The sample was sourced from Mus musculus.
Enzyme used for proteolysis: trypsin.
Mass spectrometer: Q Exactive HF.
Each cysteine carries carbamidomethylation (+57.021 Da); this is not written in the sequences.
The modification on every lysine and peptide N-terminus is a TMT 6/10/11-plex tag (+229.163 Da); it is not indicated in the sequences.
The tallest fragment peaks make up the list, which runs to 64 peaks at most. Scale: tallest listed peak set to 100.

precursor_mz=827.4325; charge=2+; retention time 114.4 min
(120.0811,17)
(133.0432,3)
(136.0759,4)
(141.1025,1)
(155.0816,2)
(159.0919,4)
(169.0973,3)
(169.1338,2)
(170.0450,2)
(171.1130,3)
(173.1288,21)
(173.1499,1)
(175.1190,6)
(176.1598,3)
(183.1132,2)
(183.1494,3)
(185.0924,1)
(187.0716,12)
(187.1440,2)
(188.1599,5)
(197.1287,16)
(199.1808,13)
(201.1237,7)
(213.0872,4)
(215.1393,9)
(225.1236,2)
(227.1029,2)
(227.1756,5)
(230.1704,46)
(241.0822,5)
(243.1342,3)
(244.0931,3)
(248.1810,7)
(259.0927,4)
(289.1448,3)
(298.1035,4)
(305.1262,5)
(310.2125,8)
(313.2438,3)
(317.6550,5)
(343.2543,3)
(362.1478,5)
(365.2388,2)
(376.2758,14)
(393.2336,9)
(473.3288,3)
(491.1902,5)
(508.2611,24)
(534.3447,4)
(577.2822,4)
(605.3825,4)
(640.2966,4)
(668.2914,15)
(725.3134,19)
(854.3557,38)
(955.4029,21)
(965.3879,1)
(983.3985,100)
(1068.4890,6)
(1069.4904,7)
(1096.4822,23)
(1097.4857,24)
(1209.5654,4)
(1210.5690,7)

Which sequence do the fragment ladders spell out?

Neutral mass 1652.850 Da (precursor m/z 827.4325, 2+).

b ladder, read from the N-terminal end, beginning with a proton (1.007):
b1 393.2336: +392.2263 = Y with the terminal +229.16
b2 508.2611: +115.0275 = D
b3 668.2914: +160.0303 = C(+57.02)
b4 725.3134: +57.0220 = G
b5 854.3557: +129.0423 = E
b6 983.3985: +129.0428 = E
b7 1096.4822: +113.0837 = L/I
b8 1209.5654: +113.0832 = L/I
How far from the last b ion to MH+ minus water? 426.28 = a gap (residues unknown)

Sequence with mass gaps: YDCGEELL[426.28 Da]. L = Leu or Ile.

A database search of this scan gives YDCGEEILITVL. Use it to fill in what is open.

ITVL accounts for the 426.28 gap (calc. 426.284).
Total: 1652.853 Da calculated, 1652.850 Da from the precursor.

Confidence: secure
Identified fragments:
393.2336  b1+ +Y
508.2611  b2+ +D
668.2914  b3+ +C
725.3134  b4+ +G
854.3557  b5+ +E
983.3985  b6+ +E
1096.4822  b7+ +I
1209.5654  b8+ +L
965.3879  b6-H2O+
365.2388  a1+
640.2966  a3+
955.4029  a6+
1068.4890  a7+
173.1288  internal TV-CO
183.1132  internal TV-H2O
187.0716  internal GE
187.1440  internal IT-CO
197.1287  internal IT-H2O
199.1808  internal IL-CO
201.1237  internal TV
215.1393  internal IT
225.1236  internal EI-H2O
227.1756  internal IL
241.0822  internal EE-H2O
243.1342  internal EI
259.0927  internal EE
133.0432  Imm-C(cam)
136.0759  Imm-Y
230.1704  cleaved tag
1069.4904  a7+ isotope
1097.4857  b7+ isotope